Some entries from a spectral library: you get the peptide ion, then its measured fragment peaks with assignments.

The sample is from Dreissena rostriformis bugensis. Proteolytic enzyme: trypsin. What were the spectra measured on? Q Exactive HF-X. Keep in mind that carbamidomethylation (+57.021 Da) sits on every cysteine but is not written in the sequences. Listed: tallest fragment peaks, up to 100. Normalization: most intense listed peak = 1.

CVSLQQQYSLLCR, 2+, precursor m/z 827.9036
101.071=0.078 "Q immonium" | 110.071=0.044 | 112.087=0.025 "R-NH3 immonium" | 120.081=0.073 | 129.065=0.034
129.102=0.090 | 130.086=0.028 | 133.043=0.164 "a1" | 136.076=0.135 "Y immonium" | 138.054=0.027
141.102=0.050 | 147.113=0.054 | 151.338=0.026 | 157.060=0.030 | 161.038=0.038
169.097=0.104 | 173.128=0.060 "int SL-CO" | 175.119=0.173 "y1" | 185.165=0.044 | 187.090=0.033
201.123=0.072 "int SL" | 210.025=0.057 | 213.159=0.038 | 215.084=0.077 | 228.135=0.027
232.111=1.000 "a2" | 240.097=0.037 | 242.149=0.057 "int LQ" | 257.123=0.060 "int QQ" | 260.106=0.359 "b2"
262.085=0.028 | 280.132=0.025 | 288.135=0.025 | 318.120=0.034 "y2-NH3" | 329.127=0.373 "b3-H2O"
329.169=0.033 | 335.148=0.168 "y2" | 347.137=0.373 "b3" | 368.150=0.052 | 410.343=0.025
410.437=0.050 | 410.492=0.030 | 414.215=0.055 | 432.225=0.030 "a4" | 442.212=0.130 "b4-H2O"
448.232=0.183 "y3" | 457.245=0.030 | 460.221=0.043 "b4" | 464.201=0.028 | 525.263=0.033 "y8-H2O^2"
561.317=0.107 "y4" | 588.281=0.040 "b5" | 589.285=0.048 "y9-H2O^2" | 648.349=0.296 "y5" | 713.335=0.030
716.337=0.027 "b6" | 727.349=0.063 | 764.337=0.029 | 789.740=0.030 | 811.415=0.288 "y6"
819.376=0.050 | 922.444=0.070 "y7-NH3" | 939.471=0.311 "y7" | 1009.493=0.033 | 1034.439=0.042
1049.503=0.054 | 1050.499=0.188 "y8-NH3" | 1051.489=0.045 | 1067.528=0.552 "y8" | 1161.541=0.038
1177.576=0.036 "y9-H2O" | 1178.567=0.119 "y9-NH3" | 1195.587=0.404 "y9" | 1308.688=0.151 | 1309.669=0.117
1378.661=0.077 "y11-NH3" | 1379.646=0.046 | 1395.705=0.434 "y11"
Match confidence: 99%

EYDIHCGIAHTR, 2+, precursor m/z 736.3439
101.072=0.128 | 102.055=0.083 "a1" | 104.053=0.072 | 110.072=0.504 "H immonium" | 112.087=0.071 "R-NH3 immonium"
120.081=0.067 | 127.087=0.073 | 129.103=0.434 | 133.086=0.062 | 136.075=0.167 "Y immonium"
144.066=0.072 | 145.096=0.089 | 147.113=0.156 | 173.093=0.108 | 175.119=0.349 "y1"
185.092=0.084 | 199.108=0.075 | 199.179=0.066 | 201.123=0.122 | 204.085=0.075
204.135=0.074 | 210.024=0.075 | 213.935=0.128 | 213.955=0.135 | 215.141=0.072
226.119=0.259 | 240.134=0.133 | 242.113=0.142 | 244.165=0.220 | 247.108=0.136
251.151=0.130 "int IH" | 265.119=0.193 "a2" | 275.102=0.168 "b2-H2O" | 293.117=0.071 "b2" | 298.098=0.069 "int HC"
382.776=0.066 | 390.128=0.365 "b3-H2O" | 408.138=0.187 "b3" | 411.092=0.136 | 413.227=0.105 "y3"
476.232=0.530 "y8^2" | 484.260=0.219 "y4" | 532.773=0.181 "y9^2" | 543.272=0.072 | 588.346=0.084
590.284=0.099 "y10^2" | 590.786=0.142 "y10^2 13C" | 603.791=0.097 | 612.800=0.135 | 630.289=0.122 "a5"
635.270=0.069 | 639.289=0.073 | 640.277=0.125 "b5-H2O" | 654.370=0.560 "y6" | 655.365=0.137
658.293=0.099 "b5" | 671.324=0.073 | 671.816=0.089 "y11^2" | 718.344=0.121 | 718.819=0.083
727.338=0.341 "precursor-H2O^2" | 739.387=0.125 | 783.365=0.342 | 796.402=0.245 "y7-H2O" | 797.389=0.123
814.399=1.000 "y7" | 896.440=0.198 | 923.423=0.082 | 927.427=0.155 | 951.460=0.655 "y8"
1022.476=0.102 | 1028.501=0.168 | 1040.499=0.127 | 1041.465=0.074 "b9-H2O" | 1042.413=0.086
1064.536=0.102 "y9" | 1112.530=0.084 | 1115.517=0.288 | 1179.569=0.189 "y10" | 1243.587=0.102
1330.233=0.081
Match confidence: 99%

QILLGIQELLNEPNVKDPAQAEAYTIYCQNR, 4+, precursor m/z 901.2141
101.071=0.153 "a1" | 102.055=0.102 "E immonium" | 104.054=0.048 | 110.071=0.158 | 120.081=0.287
126.055=0.081 | 129.102=0.157 | 129.532=0.051 | 136.075=0.450 "Y immonium" | 147.113=0.065
155.958=0.064 | 159.091=0.073 | 169.133=0.087 | 175.119=0.164 "y1" | 187.143=0.064 "int TI-CO"
197.129=0.092 "int TI-H2O" | 201.086=0.125 "int AE" | 201.123=0.075 | 210.025=0.101 | 211.144=0.139
212.104=0.062 "int PN" | 214.155=0.190 "a2" | 215.139=0.080 "int TI" | 216.097=0.095 | 224.138=0.078 "b2-H2O"
228.134=0.182 "int LN" | 229.121=0.085 | 237.122=0.064 | 242.149=0.245 "b2" | 258.108=0.061 "int QE"
261.124=0.081 | 288.201=0.134 | 289.163=0.081 "y2" | 289.201=0.066 | 297.156=0.063 "int PAQ"
298.095=0.055 | 337.225=0.086 "b3-H2O" | 338.205=0.087 "b3-NH3" | 341.221=0.069 | 355.234=0.194 "b3"
360.192=0.087 | 410.565=0.059 | 410.624=0.093 | 417.218=0.072 "y3" | 439.265=0.060 "int PNVK"
448.264=0.066 | 508.312=0.103 "b5-NH3" | 518.882=0.061 | 525.339=0.082 "b5" | 554.292=0.115 "int PNVKD"
577.248=0.386 "y4" | 578.258=0.107 | 593.397=0.061 | 606.334=0.064 | 621.399=0.070 "b6-NH3"
638.423=0.088 "b6" | 654.381=0.079 | 668.328=0.069 | 723.874=0.097 | 740.313=1.000 "y5"
742.310=0.101 | 773.407=0.094 | 798.452=0.070 | 816.402=0.067 | 838.457=0.094
838.957=0.141 | 839.443=0.059 | 850.436=0.135 | 853.397=0.485 "y6" | 863.134=0.089
863.457=0.133 | 871.423=0.102 | 878.484=0.072 "b8-NH3" | 884.418=0.063 | 895.532=0.136 "b8"
896.508=0.101 | 913.485=0.121 | 914.469=0.090 | 921.467=0.112 | 938.444=0.063
954.440=0.547 "y7" | 1003.539=0.099 | 1008.617=0.079 "b9" | 1025.051=0.214 | 1042.562=0.172
1043.573=0.328 "b19^2" | 1050.523=0.126 | 1051.504=0.138 | 1070.492=0.085 | 1076.497=0.075
1081.573=0.075 | 1093.539=0.072 | 1116.596=0.077 | 1117.507=0.279 "y8" | 1119.523=0.187 "y19^2"
1122.578=0.077 | 1188.551=0.194 "y9" | 1189.535=0.123 | 1197.612=0.098 | 1246.153=0.195
Match confidence: 99%

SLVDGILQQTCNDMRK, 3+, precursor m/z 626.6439
101.071=0.118 "Q immonium" | 120.081=0.080 | 129.066=0.018 | 129.102=0.066 "y1-H2O" | 130.087=0.033 "y1-NH3"
131.118=0.041 | 136.075=0.042 | 143.118=0.039 | 147.113=0.067 "y1" | 171.112=0.021
173.129=0.570 "a2" | 175.119=0.036 | 183.149=0.025 | 185.165=0.396 | 199.180=0.029
201.123=0.234 "b2" | 211.144=0.026 | 213.160=0.131 | 215.103=0.026 | 215.139=0.015
216.098=0.547 | 225.123=0.025 | 230.113=0.019 | 240.097=0.020 | 240.134=0.020
241.082=0.024 | 242.150=0.111 | 246.156=0.139 | 258.108=0.065 | 258.145=0.059
261.089=0.016 | 263.102=0.025 | 272.124=0.080 "int VDG" | 276.156=0.044 | 284.160=0.025
286.140=0.114 "int DGI" | 301.187=0.047 | 326.170=0.017 | 329.182=0.392 | 339.202=0.030
341.220=0.043 | 354.167=0.041 | 357.215=0.042 | 361.183=0.019 | 371.191=0.044
376.186=0.036 | 385.209=0.032 "int LVDG" | 397.244=0.025 | 399.227=0.042 | 407.189=0.092
408.200=0.018 | 434.255=0.080 "y3" | 442.266=0.036 | 470.262=0.025 | 502.232=0.018
505.224=0.023 | 511.236=0.146 | 518.219=0.024 "y8-NH3^2" | 522.222=0.121 | 523.219=0.023
549.278=0.017 "y4" | 568.294=0.016 | 573.247=0.023 | 573.741=0.016 | 581.758=0.029 "y9-H2O^2"
582.252=0.042 "y9-NH3^2" | 590.760=0.017 "y9^2" | 603.305=0.032 | 615.275=0.044 | 616.263=0.042
629.784=0.016 | 647.303=0.059 "y10^2" | 663.332=0.026 "y5" | 669.290=0.212 | 716.390=0.023
732.358=0.045 "y12^2" | 746.321=0.018 | 782.374=0.145 | 789.876=0.058 "y13^2" | 796.423=0.016
813.445=1.000 | 823.353=0.054 "y6" | 839.404=0.033 "y14^2" | 893.398=0.040 | 907.376=0.017 "y7-NH3"
911.417=0.166 | 924.400=0.108 "y7" | 926.542=0.141 | 1021.465=0.044 | 1022.450=0.161
1034.440=0.026 "y8-H2O" | 1035.433=0.046 "y8-NH3" | 1039.475=0.079 | 1039.648=0.026 | 1052.458=0.118 "y8"
1152.560=0.031 | 1163.496=0.039 "y9-NH3" | 1165.492=0.018 | 1180.521=0.081 "y9" | 1293.603=0.054 "y10"
Match confidence: 99%